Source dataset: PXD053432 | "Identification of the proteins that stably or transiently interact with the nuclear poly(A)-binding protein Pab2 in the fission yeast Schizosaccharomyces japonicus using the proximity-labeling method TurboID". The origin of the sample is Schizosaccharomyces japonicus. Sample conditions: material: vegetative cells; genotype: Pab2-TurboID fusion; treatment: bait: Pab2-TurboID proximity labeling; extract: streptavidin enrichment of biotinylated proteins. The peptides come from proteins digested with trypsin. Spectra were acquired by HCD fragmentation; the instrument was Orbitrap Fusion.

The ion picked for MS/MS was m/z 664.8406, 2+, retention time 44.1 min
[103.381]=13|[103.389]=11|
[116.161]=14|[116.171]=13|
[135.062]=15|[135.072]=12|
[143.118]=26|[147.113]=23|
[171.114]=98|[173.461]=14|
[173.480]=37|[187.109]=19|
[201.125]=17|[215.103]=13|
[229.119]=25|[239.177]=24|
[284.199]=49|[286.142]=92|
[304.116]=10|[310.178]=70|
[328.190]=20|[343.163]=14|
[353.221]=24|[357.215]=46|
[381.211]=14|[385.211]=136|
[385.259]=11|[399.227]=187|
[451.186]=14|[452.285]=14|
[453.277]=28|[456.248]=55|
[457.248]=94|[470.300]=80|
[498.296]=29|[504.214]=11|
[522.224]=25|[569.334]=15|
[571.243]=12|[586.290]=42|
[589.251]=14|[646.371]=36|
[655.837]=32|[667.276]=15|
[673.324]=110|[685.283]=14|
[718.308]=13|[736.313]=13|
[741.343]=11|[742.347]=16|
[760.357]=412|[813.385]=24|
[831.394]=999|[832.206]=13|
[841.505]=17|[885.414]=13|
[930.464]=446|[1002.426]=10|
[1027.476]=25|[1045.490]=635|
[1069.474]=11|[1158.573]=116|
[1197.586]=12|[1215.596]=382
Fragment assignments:
a2+: 143.118
y1+: 147.113
b2+: 171.114
DV-CO internal: 187.109
LD-CO internal: 201.125
DV internal: 215.103
LD internal: 229.119
b3+: 284.199
GLD internal: 286.142
SSE internal: 304.116
y2+: 310.178
LDV internal: 328.190
GLDV internal: 385.211
b4+: 399.227
SSEF internal: 451.186
y3+: 457.248
a5+: 470.300
b5+: 498.296
b6+: 569.334
y4+: 586.290
p-H2O++: 655.837
y5+: 673.324
y6-H2O+: 742.347
y6+: 760.357
y7-H2O+: 813.385
y7+: 831.394
y8+: 930.464
y9-H2O+: 1027.476
y9+: 1045.490
y10+: 1158.573
y11-H2O+: 1197.586
y11+: 1215.596
First choice: IGLDVASSEFYK, probability 0.99
Elemental formula: C61H93N13O20
Theoretical neutral mass: 1327.6660 Da
Precursor mass error: +0.5 ppm
Share of listed intensity explained: 88%
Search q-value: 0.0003